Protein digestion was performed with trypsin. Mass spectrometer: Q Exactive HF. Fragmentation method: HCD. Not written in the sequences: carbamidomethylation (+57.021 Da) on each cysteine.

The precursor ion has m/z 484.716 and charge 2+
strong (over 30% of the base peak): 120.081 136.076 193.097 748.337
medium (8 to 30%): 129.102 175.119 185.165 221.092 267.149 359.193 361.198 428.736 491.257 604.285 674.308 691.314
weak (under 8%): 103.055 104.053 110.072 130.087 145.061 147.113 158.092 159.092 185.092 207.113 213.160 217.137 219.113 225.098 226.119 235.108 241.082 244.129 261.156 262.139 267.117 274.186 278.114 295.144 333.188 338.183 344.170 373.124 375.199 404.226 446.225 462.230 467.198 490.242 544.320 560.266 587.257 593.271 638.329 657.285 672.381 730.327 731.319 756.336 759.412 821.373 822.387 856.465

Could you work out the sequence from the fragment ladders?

With m/z 484.716 and charge 2+, the precursor has a neutral mass of 967.417 Da.

With water plus a proton (19.018) as the starting point, the y ladder from the C-terminus reads:
y1 175.119: +156.101 = R
y2 361.198: +186.079 = W
y3 490.242: +129.044 = E
y4 604.285: +114.043 = N
y5 691.314: +87.029 = S
y6 748.337: +57.023 = G
Intact peptide (MH+) less the final y ion: 220.09 = possibly G + Y (order not shown)

The b-ion series, read from the N-terminus, with a start of 1.007 (one proton):
b2 221.092: +220.085 = possibly G + Y (order not shown)
b3 278.114: +57.022 = G

What the steps support is <220.085>GSNEWR; they leave the rest open.

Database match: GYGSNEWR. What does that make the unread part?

220.085 Da is GY, whose residues add up to 220.085.
The peptide's calculated mass is 967.415 Da.

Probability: 99%
Marked peaks: 136.076 (imm. Y), 145.061 (GS internal), 158.092 (y1-NH3), 159.092 (imm. W), 175.119 (y1), 193.097 (a2), 221.092 (b2), 278.114 (b3), 344.170 (y2-NH3), 361.198 (y2), 490.242 (y3), 587.257 (y4-NH3), 604.285 (y4), 691.314 (y5), 730.327 (y6-H2O), 748.337 (y6)
Further peaks fit a co-eluting peptide: VLYMSNNK/2 at m/z 484.75, with 147.113 (y1), 213.160 (b2), 261.156 (y2), 375.199 (y3), 462.230 (y4), 593.271 (y5), 756.336 (y6), 822.387 (b7)